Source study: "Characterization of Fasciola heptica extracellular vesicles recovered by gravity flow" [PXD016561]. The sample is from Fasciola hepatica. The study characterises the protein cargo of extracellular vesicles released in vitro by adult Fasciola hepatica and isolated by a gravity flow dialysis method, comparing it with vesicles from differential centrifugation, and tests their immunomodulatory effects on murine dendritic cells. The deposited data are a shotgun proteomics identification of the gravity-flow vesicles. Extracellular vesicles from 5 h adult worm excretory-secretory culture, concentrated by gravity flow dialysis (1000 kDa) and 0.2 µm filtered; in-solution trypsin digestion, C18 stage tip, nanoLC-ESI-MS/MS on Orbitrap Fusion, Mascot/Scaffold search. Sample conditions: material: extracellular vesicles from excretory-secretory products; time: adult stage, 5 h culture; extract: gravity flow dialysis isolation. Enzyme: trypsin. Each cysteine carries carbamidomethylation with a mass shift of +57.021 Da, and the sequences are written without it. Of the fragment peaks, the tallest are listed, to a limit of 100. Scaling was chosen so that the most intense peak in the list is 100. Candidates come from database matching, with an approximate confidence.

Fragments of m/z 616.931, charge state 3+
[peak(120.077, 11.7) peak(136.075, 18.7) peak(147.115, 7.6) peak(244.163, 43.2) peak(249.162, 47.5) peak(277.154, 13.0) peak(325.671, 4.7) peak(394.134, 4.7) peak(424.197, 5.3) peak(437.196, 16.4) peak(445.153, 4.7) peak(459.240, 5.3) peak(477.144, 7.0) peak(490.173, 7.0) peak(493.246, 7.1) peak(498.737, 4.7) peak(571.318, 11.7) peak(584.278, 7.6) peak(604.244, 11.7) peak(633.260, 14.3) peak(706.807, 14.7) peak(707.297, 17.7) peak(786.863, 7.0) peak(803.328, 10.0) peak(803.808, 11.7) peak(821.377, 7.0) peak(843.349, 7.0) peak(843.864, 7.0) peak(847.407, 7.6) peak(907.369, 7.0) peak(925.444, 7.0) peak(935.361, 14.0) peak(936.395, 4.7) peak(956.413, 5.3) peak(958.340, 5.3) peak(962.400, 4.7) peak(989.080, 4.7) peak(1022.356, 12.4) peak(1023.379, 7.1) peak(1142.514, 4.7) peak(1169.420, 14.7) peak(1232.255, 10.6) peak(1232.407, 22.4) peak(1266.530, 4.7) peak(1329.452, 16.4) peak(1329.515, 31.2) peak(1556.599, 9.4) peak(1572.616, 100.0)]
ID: YLCFSSEDAKECDPK, probability 99%
Modifications: only the fixed ones | Chemical formula: C78H117N19O29S2 | Monoisotopic mass: 1847.7706 Da | Matched intensity: 47% | Backbone bonds with an ion: 8 of 14 | Protein match: MABP domain-containing protein (D915_004447, A0A4E0RE46) | Position in protein: 32-46 | Order not shown by the fragments: S5-E7, A9-D13
Marked peaks: 147.12 is y1 +K | 244.16 is y2 +P | 847.41 is y7 | 424.20 is y7++ | 962.40 is y8 +D | 633.26 is y11++ +SSE | 706.81 is y12++ +F | 1572.62 is y13 +C | 843.35 is y14++ +L | 277.15 is b2 +YL | 803.33 is b13++ | 249.16 is a2 | 136.08 is immonium Y